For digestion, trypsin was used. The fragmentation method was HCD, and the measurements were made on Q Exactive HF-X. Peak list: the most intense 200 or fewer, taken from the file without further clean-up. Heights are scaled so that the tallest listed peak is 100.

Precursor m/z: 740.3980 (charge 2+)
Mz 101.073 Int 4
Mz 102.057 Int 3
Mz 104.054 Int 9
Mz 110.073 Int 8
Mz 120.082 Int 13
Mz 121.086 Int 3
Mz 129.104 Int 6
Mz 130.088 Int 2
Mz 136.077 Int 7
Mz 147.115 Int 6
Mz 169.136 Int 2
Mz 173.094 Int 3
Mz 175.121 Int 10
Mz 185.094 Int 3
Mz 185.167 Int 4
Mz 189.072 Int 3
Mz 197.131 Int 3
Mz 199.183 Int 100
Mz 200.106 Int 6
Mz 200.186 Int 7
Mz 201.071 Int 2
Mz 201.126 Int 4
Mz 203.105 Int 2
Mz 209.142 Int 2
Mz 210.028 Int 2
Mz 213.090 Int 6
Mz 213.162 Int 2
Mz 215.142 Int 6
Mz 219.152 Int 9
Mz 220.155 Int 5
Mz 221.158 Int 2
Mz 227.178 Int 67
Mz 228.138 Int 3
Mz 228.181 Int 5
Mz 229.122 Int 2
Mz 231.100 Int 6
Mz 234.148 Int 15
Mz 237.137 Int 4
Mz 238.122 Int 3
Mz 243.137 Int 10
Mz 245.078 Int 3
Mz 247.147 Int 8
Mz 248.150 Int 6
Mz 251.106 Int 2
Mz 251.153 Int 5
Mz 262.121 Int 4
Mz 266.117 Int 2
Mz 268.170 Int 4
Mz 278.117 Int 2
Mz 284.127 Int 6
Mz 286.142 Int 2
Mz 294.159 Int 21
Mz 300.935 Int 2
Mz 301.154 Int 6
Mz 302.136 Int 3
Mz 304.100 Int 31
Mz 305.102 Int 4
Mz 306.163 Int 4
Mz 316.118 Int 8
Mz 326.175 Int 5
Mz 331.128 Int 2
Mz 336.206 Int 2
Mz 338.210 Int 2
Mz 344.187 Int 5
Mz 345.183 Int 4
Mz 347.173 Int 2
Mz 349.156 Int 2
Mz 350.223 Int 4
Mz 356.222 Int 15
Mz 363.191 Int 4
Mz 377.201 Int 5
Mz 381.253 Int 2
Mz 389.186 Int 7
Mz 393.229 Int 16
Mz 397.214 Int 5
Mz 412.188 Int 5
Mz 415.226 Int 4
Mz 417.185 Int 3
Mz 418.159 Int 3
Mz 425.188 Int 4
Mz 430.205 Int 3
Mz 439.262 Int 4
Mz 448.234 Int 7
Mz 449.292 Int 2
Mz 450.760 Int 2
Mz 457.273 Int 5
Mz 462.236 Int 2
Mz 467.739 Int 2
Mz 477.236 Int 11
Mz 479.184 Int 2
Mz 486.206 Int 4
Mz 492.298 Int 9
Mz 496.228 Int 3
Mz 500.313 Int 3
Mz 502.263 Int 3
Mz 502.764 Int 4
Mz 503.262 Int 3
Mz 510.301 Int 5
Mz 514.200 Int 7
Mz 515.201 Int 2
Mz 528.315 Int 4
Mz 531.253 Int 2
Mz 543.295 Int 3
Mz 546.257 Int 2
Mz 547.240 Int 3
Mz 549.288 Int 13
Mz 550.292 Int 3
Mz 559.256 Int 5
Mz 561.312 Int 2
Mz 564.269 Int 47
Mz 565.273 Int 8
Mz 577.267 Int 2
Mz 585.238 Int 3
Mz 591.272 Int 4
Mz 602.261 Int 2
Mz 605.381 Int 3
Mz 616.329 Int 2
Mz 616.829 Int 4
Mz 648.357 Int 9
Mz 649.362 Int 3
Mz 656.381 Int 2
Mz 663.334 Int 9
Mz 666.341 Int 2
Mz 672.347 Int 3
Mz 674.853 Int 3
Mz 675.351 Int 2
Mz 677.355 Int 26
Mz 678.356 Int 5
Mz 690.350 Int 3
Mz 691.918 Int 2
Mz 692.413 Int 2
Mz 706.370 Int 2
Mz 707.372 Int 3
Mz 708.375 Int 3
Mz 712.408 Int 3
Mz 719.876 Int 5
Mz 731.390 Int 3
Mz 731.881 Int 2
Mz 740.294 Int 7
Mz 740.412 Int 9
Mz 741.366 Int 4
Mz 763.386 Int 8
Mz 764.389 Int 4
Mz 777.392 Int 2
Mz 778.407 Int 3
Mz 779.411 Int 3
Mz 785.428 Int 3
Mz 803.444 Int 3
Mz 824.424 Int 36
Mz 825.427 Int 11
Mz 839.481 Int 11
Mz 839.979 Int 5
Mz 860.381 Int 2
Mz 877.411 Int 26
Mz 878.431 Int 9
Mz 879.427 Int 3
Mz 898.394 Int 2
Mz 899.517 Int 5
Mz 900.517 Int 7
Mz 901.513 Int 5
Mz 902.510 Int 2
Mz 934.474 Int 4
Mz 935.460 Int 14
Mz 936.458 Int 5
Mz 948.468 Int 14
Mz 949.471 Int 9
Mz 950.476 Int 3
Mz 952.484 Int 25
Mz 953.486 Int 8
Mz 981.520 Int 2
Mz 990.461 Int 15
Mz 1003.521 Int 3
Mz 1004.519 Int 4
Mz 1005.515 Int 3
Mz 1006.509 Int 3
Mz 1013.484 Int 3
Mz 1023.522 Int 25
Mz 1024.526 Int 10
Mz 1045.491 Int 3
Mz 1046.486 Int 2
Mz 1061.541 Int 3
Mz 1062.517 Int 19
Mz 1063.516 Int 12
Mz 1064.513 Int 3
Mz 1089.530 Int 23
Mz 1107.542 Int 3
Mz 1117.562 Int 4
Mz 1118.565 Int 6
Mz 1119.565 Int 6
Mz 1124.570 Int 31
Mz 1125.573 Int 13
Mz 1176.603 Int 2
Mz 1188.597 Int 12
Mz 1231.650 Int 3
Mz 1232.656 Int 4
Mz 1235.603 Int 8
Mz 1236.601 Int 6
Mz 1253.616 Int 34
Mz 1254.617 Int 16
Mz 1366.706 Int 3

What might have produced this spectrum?
LLETAQFISNESK (99%)

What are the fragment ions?
101.07 [imm. Q], 102.06 [imm. E], 120.08 [imm. F], 121.09 [imm. F 13C], 129.10 [y1-H2O], 130.09 [y1-NH3], 147.12 [y1], 173.09 [int. TA], 199.18 [a2], 200.11 [int. AQ], 200.19 [a2 13C], 201.13 [int. IS], 203.11 [int. ET-CO], 213.09 [int. ET-H2O], 215.14 [int. LE-CO], 227.18 [b2], 228.18 [b2 13C], 231.10 [int. ET], 234.15 [y2], 243.14 [int. LE], 284.13 [int. ETA-H2O], 301.15 [int. TAQ], 302.14 [int. ETA], 326.18 [int. LET-H2O], 331.13 [int. SNE], 338.21 [b3-H2O], 344.19 [int. LET], 345.18 [y3-H2O], 347.17 [int. AQF], 356.22 [b3], 363.19 [y3], 415.23 [int. LETA], 418.16 [int. SNES], 439.26 [b4-H2O], 457.27 [b4], 467.74 [y8-H2O(2+)], 477.24 [y4], 500.31 [a5], 510.30 [b5-H2O], 528.32 [b5], 546.26 [y5-H2O], 547.24 [y5-NH3], 564.27 [y5], 565.27 [y5 13C], 674.85 [y12-H2O(2+)], 675.35 [y12-H2O(2+) 13C], 677.36 [y6], 678.36 [y6 13C], 731.39 [parent-H2O(2+)], 731.88 [parent-NH3(2+)], 785.43 [b7-H2O], 803.44 [b7], 824.42 [y7], 825.43 [y7 13C], 934.47 [y8-H2O], 935.46 [y8-NH3], 936.46 [y8-NH3 13C], 952.48 [y8], 953.49 [y8 13C], 1023.52 [y9], 1024.53 [y9 13C], 1107.54 [y10-NH3], 1124.57 [y10], 1125.57 [y10 13C], 1235.60 [y11-H2O], 1236.60 [y11-H2O 13C], 1253.62 [y11], 1254.62 [y11 13C], 1366.71 [y12]
Probable second peptide in the scan: MGDLNANDVTAAMR/2 at m/z 739.85, with 175.12 [y1], 189.07 [b2], 304.10 [b3], 306.16 [y2], 377.20 [y3], 417.19 [b4], 549.29 [y5], 648.36 [y6], 763.39 [y7], 948.47 [y9], 1062.52 [y10]